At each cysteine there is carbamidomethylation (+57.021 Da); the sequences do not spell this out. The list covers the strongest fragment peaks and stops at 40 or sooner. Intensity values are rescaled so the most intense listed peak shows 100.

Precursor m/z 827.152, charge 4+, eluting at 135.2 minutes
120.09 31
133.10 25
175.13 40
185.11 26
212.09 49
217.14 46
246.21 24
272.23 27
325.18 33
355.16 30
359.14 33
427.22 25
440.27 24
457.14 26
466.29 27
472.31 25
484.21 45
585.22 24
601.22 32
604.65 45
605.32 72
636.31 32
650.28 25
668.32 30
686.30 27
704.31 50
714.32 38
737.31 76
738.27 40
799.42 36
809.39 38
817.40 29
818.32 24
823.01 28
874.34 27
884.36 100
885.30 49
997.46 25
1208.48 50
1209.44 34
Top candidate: TTSLSTLLSCICCGVSELDPNLFTNYLAR, probability 90%
PTMs: only the fixed ones; Calculated monoisotopic mass: 3304.5778 Da; Share of listed intensity explained: 50%; Source protein: Uncharacterized protein (SPN3US_0177, G5DES0); Species: Salmonella phage; Neutral mass: 3304.579 Da; Residues the ladder does not order: T1-L7, S9-D19, P20-N21, N25-Y26
Peak labels: y1 175.13, y2 246.21, y3 359.14, y5 636.31, y6 737.31, y7 884.36, y8 997.46, y10 1208.48, b7 704.31, b8 817.40, b2-H2O 185.11, b5-H2O 472.31, b7-H2O 686.30, b8-H2O 799.42, immonium F 120.09, y6 13C 738.27, y7 13C 885.30, y10 13C 1209.44

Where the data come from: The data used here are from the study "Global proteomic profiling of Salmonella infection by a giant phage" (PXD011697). Taxonomy: Salmonella phage SPN3US. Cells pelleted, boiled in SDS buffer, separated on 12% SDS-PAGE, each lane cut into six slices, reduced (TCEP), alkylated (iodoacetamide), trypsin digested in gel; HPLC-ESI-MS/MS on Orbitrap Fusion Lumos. Protein cleavage by trypsin. The instrument in this experiment was Orbitrap Fusion Lumos. Fragment m/z values are accurate only to about 0.5.